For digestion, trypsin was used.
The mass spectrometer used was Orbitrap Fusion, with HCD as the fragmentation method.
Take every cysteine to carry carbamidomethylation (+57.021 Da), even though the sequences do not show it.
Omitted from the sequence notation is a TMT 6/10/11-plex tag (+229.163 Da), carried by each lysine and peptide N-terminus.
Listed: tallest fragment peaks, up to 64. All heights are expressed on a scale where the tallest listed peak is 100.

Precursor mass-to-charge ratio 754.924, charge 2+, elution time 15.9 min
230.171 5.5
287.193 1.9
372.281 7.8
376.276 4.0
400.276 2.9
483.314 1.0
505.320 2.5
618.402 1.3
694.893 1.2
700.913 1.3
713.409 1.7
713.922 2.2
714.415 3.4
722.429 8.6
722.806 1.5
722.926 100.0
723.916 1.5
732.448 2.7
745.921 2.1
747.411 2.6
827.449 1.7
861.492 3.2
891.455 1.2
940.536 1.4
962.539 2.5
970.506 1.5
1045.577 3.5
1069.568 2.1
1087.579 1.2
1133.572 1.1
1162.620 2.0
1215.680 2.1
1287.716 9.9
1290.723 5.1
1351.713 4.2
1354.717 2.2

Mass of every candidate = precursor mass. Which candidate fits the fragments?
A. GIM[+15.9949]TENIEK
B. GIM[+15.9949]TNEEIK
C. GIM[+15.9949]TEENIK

A, GIM[+15.9949]TENIEK. Matched b and y ion counts: 10 for A, 8 for B and 7 for C.

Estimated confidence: 0.99
Ions assigned: intact tag (230.17), b1 (287.19), a2 (372.28), y1 (376.28), b2 (400.28), b3-CH4SO (483.31), y2 (505.32), y3 (618.40), b5-CH4SO (713.41), precursor-CH4SO++ (722.93), y4 (732.45), precursor-H2O++ (745.92), b6-CH4SO (827.45), y5 (861.49), b6 (891.46), b7-CH4SO (940.54), y6 (962.54), y7-CH4SO (1045.58), b8 (1133.57)